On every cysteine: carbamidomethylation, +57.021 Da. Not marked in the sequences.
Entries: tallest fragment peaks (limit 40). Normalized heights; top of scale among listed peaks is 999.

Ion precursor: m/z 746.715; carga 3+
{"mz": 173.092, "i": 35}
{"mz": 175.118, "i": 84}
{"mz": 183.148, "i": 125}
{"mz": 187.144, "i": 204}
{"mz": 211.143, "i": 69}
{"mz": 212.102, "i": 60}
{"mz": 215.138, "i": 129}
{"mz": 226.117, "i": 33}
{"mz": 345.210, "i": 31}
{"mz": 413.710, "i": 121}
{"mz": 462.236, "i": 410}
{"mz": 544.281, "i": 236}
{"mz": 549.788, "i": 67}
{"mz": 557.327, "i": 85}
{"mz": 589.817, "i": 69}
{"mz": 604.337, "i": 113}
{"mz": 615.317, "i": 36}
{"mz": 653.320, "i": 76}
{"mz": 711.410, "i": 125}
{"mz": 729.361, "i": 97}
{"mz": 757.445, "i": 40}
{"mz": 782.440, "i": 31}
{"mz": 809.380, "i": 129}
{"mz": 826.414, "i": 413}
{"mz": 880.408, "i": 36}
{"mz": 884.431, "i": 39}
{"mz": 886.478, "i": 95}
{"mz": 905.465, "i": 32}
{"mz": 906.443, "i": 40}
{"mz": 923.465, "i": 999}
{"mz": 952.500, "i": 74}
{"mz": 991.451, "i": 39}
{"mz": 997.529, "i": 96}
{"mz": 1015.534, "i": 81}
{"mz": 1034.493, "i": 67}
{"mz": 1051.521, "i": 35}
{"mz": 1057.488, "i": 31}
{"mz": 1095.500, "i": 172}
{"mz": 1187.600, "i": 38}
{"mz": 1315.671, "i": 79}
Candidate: TLDKVSLEETAQPPNAPQGSR (prob. 99%)
Modified residues: none | Share of listed intensity explained: 76% | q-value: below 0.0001
Annotation:
{"mz": 173.092, "i": 35} = int. TA
{"mz": 175.118, "i": 84} = y1
{"mz": 183.148, "i": 125} = n/a
{"mz": 187.144, "i": 204} = a2
{"mz": 211.143, "i": 69} = n/a
{"mz": 212.102, "i": 60} = int. PN
{"mz": 215.138, "i": 129} = b2
{"mz": 226.117, "i": 33} = int. QP
{"mz": 345.210, "i": 31} = n/a
{"mz": 413.710, "i": 121} = y8 2+
{"mz": 462.236, "i": 410} = y9 2+
{"mz": 544.281, "i": 236} = y5
{"mz": 549.788, "i": 67} = b10-H2O 2+
{"mz": 557.327, "i": 85} = b5
{"mz": 589.817, "i": 69} = n/a
{"mz": 604.337, "i": 113} = n/a
{"mz": 615.317, "i": 36} = y6
{"mz": 653.320, "i": 76} = n/a
{"mz": 711.410, "i": 125} = n/a
{"mz": 729.361, "i": 97} = y7
{"mz": 757.445, "i": 40} = b7
{"mz": 782.440, "i": 31} = n/a
{"mz": 809.380, "i": 129} = y8-NH3
{"mz": 826.414, "i": 413} = y8
{"mz": 880.408, "i": 36} = n/a
{"mz": 884.431, "i": 39} = n/a
{"mz": 886.478, "i": 95} = b8
{"mz": 905.465, "i": 32} = n/a
{"mz": 906.443, "i": 40} = y9-NH3
{"mz": 923.465, "i": 999} = y9
{"mz": 952.500, "i": 74} = n/a
{"mz": 991.451, "i": 39} = n/a
{"mz": 997.529, "i": 96} = n/a
{"mz": 1015.534, "i": 81} = b9
{"mz": 1034.493, "i": 67} = y10-NH3
{"mz": 1051.521, "i": 35} = y10
{"mz": 1057.488, "i": 31} = n/a
{"mz": 1095.500, "i": 172} = n/a
{"mz": 1187.600, "i": 38} = b11
{"mz": 1315.671, "i": 79} = b12

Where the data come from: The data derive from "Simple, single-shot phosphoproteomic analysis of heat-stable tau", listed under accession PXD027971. Species in the dataset: Macaca mulatta and Rattus norvegicus. Sample details: material: dorsolateral prefrontal cortex; time: 25.3 years of age; age group: aged; extract: heat-stable fraction, total lysate (unenriched). Peptides were generated by digestion with trypsin. Source instrument: Q Exactive.